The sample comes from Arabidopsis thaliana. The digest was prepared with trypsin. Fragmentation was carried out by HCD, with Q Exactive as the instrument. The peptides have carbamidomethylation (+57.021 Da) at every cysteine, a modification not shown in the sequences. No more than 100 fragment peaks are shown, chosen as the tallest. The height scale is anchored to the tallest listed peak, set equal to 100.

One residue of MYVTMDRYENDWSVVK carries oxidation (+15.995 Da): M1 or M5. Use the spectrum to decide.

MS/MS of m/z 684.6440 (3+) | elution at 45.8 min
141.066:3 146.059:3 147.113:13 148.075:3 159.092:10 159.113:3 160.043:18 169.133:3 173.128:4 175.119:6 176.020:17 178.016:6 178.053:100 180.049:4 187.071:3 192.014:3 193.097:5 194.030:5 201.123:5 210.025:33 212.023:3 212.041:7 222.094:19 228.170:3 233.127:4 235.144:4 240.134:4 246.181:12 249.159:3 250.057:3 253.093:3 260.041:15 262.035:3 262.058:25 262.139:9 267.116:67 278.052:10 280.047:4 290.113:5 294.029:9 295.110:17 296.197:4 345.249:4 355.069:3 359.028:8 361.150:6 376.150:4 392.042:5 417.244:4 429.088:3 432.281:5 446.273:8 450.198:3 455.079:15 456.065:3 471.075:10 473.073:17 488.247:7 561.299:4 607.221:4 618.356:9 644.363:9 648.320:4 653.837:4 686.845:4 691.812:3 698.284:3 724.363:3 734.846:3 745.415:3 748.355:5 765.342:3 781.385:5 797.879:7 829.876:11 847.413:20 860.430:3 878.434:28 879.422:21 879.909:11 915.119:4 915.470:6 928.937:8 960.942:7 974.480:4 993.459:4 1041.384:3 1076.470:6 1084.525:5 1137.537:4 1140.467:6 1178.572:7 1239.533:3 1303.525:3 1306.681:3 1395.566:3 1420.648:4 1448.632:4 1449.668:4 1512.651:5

The site of modification is M5; the peptide is MYVTM(ox)DRYENDWSVVK. The ions b2 at 295.110, y13²⁺ at 829.876 and y15²⁺ at 960.942 fit M5 and not M1.

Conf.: 0.99
Ion assignments: 147.113 y1 | 246.181 y2 | 345.249 y3 | 173.128 y3²⁺ | 432.281 y4 | 618.356 y5 | 648.320 y10²⁺ | 829.876 y13²⁺ | 960.942 y15²⁺ | 295.110 b2 | 228.170 y2-H2O | 797.879 y13-CH4SO²⁺ | 928.937 y15-CH4SO²⁺ | 267.116 a2 | 159.092 imm(W)